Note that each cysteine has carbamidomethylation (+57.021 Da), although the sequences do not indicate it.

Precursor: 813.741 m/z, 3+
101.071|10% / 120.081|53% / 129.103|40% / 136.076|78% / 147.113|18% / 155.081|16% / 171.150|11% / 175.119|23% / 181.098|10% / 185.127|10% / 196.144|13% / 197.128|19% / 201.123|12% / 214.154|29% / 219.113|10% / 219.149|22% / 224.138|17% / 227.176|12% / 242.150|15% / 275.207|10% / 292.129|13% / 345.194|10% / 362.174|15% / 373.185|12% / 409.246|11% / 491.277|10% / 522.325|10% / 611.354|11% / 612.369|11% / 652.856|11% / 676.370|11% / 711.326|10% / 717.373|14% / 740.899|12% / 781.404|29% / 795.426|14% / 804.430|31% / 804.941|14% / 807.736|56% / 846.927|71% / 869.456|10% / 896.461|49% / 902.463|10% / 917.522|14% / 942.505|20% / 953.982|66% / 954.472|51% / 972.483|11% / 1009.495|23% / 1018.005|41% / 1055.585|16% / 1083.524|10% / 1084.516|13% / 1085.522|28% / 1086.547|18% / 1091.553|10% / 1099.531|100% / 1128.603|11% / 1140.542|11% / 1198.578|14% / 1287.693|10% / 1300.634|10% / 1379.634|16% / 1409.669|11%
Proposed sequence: QLYQDVMQENFRNLLSVGER - confident, 99%
Modifications: none; Theoretical neutral mass: 2438.2012 Da; Explained intensity: 54%
Interpreted peaks:
175.119,y1
181.098,y3++
652.856,y11++
717.373,y12++
781.404,y13++
846.927,y14++
896.461,y15++
953.982,y16++
1018.005,y17++
1099.531,y18++
242.150,b2
1287.693,y11-NH3
1009.495,y17-NH3++
224.138,b2-H2O
101.071,a1
214.154,a2
807.736,precursor-H2O+++
201.123,int(LS)
227.176,int(LL)
292.129,int(YQ)
120.081,immonium F
136.076,immonium Y

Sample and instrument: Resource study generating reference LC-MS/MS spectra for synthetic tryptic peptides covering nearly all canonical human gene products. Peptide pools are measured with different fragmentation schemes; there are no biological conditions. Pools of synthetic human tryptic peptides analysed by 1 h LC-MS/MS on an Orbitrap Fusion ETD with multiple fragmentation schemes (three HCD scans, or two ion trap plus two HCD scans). Precursors were fragmented using HCD. The sample consists of synthetic peptides.